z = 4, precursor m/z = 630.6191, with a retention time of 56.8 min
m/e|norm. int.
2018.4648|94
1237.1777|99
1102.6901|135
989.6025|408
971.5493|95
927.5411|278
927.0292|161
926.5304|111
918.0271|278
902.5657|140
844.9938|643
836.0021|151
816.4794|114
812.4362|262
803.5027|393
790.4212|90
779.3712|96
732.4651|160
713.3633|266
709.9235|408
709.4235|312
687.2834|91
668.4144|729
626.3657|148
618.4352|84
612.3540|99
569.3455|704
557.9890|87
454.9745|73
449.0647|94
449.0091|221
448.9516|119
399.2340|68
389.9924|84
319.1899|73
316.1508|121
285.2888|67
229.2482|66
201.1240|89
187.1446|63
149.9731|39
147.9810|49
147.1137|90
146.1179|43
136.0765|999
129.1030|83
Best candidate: NGKVVAVYGTLSDLLSVASSKLGIK
Probability: 0.99
Close rivals: none in contention
Precursor error: +4.1 ppm; Explained intensity: 72%; Bonds covered: 12 of 24; Source protein: BTB/POZ domain-containing protein KCTD9 (KCTD9, Q7L273); Position in protein: 14-38; Taxon: Homo sapiens; Stretches of unproven order: N1-V4, V5-A6, T10-L11, S12-L14, S19-I24
Assigned peaks: 147.1137 is y1, 732.4651 is y7, 803.5027 is y8, 902.5657 is y9, 989.6025 is y10, 1102.6901 is y11, 709.4235 is y14++, 816.4794 is y16++, 844.9938 is y17++, 926.5304 is y18++, 399.2340 is b4, 569.3455 is b6, 668.4144 is b7, 129.1030 is y1-H2O, 836.0021 is y17-H2O++, 918.0271 is y18-NH3++, 971.5493 is b10-H2O, 626.3657 is parent-NH3++++, 201.1240 is int. LS, 316.1508 is int. LSD, 136.0765 is Imm-Y, 709.9235 is y14++ M+1, 927.0292 is y18++ M+1

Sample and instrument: Organism: Homo sapiens. Proteins were digested with trypsin. Fragmentation: HCD.